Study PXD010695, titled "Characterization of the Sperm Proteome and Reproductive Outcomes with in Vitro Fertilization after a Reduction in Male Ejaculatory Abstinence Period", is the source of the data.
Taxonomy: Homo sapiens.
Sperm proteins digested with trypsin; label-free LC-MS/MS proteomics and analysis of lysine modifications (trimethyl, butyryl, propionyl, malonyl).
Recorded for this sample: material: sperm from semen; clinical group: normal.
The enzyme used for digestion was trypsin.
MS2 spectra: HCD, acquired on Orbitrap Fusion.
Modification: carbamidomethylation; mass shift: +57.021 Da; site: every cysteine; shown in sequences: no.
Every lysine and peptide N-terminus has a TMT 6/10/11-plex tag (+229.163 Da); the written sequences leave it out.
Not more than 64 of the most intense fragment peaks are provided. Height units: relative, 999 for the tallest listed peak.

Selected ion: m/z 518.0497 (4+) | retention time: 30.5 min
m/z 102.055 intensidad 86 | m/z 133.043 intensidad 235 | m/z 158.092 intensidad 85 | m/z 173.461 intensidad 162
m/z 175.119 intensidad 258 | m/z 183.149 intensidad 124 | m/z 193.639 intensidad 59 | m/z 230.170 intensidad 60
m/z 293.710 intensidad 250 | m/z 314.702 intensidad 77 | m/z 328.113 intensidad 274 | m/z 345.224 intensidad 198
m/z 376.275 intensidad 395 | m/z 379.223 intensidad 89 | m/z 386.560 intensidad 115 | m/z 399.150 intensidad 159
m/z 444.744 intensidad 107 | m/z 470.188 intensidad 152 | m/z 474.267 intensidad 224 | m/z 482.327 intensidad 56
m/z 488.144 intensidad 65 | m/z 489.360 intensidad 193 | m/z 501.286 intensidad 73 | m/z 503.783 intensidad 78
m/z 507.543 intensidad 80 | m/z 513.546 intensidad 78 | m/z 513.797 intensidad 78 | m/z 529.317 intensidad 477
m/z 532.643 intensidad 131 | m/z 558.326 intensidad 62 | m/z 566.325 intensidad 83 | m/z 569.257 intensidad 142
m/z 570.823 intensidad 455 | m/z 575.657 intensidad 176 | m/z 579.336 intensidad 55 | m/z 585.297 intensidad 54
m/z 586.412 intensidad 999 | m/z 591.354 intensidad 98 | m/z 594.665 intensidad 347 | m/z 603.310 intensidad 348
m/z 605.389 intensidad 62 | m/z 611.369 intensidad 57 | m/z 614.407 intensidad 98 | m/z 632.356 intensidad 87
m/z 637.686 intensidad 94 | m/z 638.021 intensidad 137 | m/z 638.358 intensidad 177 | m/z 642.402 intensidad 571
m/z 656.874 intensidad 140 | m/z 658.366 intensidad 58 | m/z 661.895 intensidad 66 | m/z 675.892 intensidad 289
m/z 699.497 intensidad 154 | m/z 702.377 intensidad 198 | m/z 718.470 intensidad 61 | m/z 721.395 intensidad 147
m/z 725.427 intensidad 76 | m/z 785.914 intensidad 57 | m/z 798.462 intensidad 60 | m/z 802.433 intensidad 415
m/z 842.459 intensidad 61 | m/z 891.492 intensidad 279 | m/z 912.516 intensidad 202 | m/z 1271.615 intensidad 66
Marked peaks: y1 = 175.12 | y3 = 345.22 | y4 = 474.27 | y5 = 603.31 | y6 = 702.38 | y8 = 912.52 | y10^2 = 591.35 | y11^2 = 656.87 | y12^2 = 721.40 | y13^2 = 785.91 | y14^2 = 842.46 | b1^2 = 193.64 | b3^2 = 314.70 | b4^2 = 379.22 | b5^2 = 444.74 | b6^2 = 501.29 | b7^2 = 579.34 | b7^3 = 386.56 | b11^2 = 798.46 | b11^3 = 532.64 | b12^3 = 575.66 | b13^2 = 891.49 | b13^3 = 594.67 | b14^3 = 632.36 | y1-NH3 = 158.09 | y5-H2O = 585.30 | b2-NH3 = 482.33 | b3-NH3 = 611.37 | b7-NH3^2 = 570.82 | b9-NH3^2 = 675.89 | b10-NH3^2 = 725.43 | p-H2O^4 = 513.55 | p-NH3^4 = 513.80 | imm. E = 102.06 | cleaved tag = 230.17
Candidates, best first:
1) RLEEMLRPLVEEGLR | confident, 99%
Modified residues: only the fixed ones
Calculated mass: 2068.1666 Da
Mass error: +1.5 ppm
Explained intensity: 46%
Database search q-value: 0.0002
Stretches of unproven order: P8-L9